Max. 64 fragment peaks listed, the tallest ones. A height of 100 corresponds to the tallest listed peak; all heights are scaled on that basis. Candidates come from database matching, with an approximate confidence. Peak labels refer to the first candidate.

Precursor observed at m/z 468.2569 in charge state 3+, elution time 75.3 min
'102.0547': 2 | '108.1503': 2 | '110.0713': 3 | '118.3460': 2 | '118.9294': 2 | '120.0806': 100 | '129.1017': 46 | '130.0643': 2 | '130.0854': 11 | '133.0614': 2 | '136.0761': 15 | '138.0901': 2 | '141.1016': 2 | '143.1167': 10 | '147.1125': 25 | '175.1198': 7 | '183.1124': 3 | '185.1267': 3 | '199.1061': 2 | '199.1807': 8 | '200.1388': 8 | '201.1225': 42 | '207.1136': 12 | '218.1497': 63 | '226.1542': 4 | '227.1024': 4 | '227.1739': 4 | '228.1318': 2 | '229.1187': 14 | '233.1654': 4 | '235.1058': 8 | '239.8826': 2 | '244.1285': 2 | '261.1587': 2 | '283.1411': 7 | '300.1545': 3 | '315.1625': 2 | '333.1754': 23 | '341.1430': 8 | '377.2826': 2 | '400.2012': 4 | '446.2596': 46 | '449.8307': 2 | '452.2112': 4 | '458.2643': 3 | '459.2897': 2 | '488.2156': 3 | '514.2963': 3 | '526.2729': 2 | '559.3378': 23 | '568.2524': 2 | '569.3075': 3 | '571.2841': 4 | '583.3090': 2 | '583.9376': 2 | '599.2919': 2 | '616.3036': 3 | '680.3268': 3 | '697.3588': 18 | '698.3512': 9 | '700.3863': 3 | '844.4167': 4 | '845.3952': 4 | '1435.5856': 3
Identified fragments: 147.1125 y1; 218.1497 y2; 333.1754 y3; 446.2596 y4; 559.3378 y5; 229.1187 b2; 583.3090 b5; 697.3588 b6; 844.4167 b7; 129.1017 y1-H2O; 130.0854 y1-NH3; 200.1388 y2-H2O; 315.1625 y3-H2O; 680.3268 b6-NH3; 201.1225 a2; 199.1061 int. PE-CO; 199.1807 int. LI-CO; 226.1542 int. KP; 227.1024 int. PE; 227.1739 int. LI; 233.1654 int. FL-CO; 261.1587 int. FL; 300.1545 int. IDA; 341.1430 int. PEN; 488.2156 int. PENF; 102.0547 E immonium; 120.0806 F immonium
What it could be:
1) DLKPENFLIDAK: very strong, 99%
Elemental formula: C64H103N15O20
Monoisotopic mass: 1401.7504 Da
Precursor mass error: -1.1 ppm
Bond coverage: 8 of 11
Organism: Saccharomyces cerevisiae
Precursor neutral mass: 1401.749 Da
Stretches of unproven order: D1-L2, K3-E5

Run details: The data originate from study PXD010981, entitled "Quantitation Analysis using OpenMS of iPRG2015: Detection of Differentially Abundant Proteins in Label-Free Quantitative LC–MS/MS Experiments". The biological material was derived from Saccharomyces cerevisiae. Benchmark study testing how statistical analysis affects the detection of differentially abundant proteins in label-free LC-MS/MS. Four samples with a constant yeast tryptic digest background were spiked with six proteins at different known amounts, and each sample was analysed in three acquisitions. This project holds the OpenMS analysis exported to mzTab. Conditions of this sample: strain: S288c (ATCC 204508); material: tryptic digest of whole cells with spiked-in protein digests; spike-in mixture: sample 1. Enzyme: trypsin. The measurements used Q Exactive as the mass spectrometer and HCD for fragmentation.